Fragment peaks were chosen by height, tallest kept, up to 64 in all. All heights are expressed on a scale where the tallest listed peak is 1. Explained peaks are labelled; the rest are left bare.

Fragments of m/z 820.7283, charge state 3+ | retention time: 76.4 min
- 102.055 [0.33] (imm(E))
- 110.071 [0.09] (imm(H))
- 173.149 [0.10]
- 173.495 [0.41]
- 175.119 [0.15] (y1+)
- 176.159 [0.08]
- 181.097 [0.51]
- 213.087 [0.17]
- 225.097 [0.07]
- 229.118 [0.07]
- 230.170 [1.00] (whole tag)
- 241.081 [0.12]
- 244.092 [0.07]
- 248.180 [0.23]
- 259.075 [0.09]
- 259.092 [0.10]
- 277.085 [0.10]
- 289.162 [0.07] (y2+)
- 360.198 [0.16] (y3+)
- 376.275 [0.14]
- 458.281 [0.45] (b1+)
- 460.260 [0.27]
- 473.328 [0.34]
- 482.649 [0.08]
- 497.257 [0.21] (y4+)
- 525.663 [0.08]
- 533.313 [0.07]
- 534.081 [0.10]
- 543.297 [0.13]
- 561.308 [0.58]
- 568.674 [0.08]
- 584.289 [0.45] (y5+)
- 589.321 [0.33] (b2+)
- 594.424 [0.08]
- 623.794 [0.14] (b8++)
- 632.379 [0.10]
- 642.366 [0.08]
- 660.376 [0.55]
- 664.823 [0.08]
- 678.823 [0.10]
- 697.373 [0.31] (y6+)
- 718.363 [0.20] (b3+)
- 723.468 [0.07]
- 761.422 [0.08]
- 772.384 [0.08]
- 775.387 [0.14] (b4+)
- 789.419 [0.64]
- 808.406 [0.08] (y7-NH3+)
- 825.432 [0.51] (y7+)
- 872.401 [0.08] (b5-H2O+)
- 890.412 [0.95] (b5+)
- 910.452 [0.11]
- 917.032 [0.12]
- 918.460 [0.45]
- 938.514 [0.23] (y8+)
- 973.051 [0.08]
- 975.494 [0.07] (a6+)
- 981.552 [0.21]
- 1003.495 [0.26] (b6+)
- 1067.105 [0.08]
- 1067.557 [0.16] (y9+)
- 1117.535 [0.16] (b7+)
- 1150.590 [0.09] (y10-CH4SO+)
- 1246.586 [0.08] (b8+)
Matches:
#1 [TMT6plex]-K[Succinyl]MEGDLNEM[Oxidation]EIQLSHANR (prob. 90%)
Modifications: a TMT 6/10/11-plex tag on the N-terminus, succinylation on K1 and oxidation on M9 | Precursor mass error: +0.3 ppm | Intensity explained: 49% | Cleavages seen: 17 of 17 | Order not fixed by the main ion series: none

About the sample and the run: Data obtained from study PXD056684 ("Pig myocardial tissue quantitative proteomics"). Sample from Sus scrofa domesticus. The study asks how low cumulative doses of doxorubicin affect the myocardium of pigs with pre-existing left ventricular pressure overload from aortic banding. Sixteen pigs were split into control, doxorubicin, banding and banding plus doxorubicin groups, and the heart tissue was analysed by TMT10plex quantitative proteomics, with groups mixed within each multiplex run. For digestion, trypsin was used. Fragmentation was carried out by HCD, with Orbitrap Fusion as the instrument.